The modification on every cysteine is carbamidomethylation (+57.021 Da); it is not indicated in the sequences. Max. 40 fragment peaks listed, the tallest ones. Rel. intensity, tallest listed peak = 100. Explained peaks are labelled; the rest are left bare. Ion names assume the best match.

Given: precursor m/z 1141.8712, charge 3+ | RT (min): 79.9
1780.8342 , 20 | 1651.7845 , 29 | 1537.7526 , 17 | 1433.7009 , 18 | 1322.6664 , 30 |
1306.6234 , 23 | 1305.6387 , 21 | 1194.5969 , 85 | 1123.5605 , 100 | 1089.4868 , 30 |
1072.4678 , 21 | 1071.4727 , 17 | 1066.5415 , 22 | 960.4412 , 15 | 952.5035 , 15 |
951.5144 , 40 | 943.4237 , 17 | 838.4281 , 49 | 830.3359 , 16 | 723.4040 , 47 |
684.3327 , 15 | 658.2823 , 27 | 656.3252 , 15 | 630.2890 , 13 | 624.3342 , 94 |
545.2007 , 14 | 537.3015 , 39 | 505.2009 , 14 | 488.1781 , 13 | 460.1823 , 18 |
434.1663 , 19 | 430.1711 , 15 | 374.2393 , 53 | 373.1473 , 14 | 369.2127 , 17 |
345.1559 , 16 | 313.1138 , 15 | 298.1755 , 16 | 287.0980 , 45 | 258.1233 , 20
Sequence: unknown

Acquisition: The sample was obtained from Phaeodactylum tricornutum. Experimental condition: material: cells. Proteolytic enzyme: trypsin. The experiment used Q Exactive Plus as its mass spectrometer.